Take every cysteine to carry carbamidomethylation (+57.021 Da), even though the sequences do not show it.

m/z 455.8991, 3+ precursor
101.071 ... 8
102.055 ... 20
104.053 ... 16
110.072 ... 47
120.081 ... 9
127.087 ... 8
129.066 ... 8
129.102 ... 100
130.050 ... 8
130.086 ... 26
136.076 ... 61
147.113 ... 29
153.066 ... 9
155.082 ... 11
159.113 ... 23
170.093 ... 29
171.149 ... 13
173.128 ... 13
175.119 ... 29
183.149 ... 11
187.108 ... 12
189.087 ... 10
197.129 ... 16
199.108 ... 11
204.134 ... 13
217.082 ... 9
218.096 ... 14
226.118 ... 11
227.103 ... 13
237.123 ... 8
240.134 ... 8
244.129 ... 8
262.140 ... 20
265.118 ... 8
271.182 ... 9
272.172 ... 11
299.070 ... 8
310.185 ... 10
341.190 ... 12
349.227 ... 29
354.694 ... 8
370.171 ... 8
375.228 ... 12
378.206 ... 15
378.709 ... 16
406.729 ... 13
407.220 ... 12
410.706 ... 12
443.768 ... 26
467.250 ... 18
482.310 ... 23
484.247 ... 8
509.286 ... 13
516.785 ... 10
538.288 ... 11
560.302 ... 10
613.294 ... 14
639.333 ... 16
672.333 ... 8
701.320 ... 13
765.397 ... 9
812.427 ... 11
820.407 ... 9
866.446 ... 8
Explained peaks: {"147.113": "y1 +K", "262.140": "y2 +D", "375.228": "y3 +L", "538.288": "y4 +Y", "639.333": "y5 +T", "129.102": "y1-H2O", "130.086": "y1-NH3", "244.129": "y2-H2O", "240.134": "b2-H2O", "102.055": "immonium E", "136.076": "immonium Y"}
Possible peptides:
  KEKDPETYLDK [firm]
Calculated monoisotopic mass: 1364.6824 Da | Precursor error: -5.0 ppm | Intensity explained: 30% | Protein match: Phosphomevalonate kinase (ERG8, P24521) | Species: Saccharomyces cerevisiae | Measured neutral mass: 1364.675 Da

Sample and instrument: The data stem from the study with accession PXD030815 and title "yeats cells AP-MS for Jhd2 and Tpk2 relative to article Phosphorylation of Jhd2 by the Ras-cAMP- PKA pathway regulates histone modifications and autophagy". Sample species: Saccharomyces cerevisiae. Experimental condition: material: affinity-purified protein complexes from cell lysate; medium: YPD rich medium; time: grown to OD600 1.0; extract: anti-FLAG or IgG bead affinity purification, on-bead trypsin digest. The digestion used trypsin. MS/MS on Q Exactive HF, fragmentation by HCD.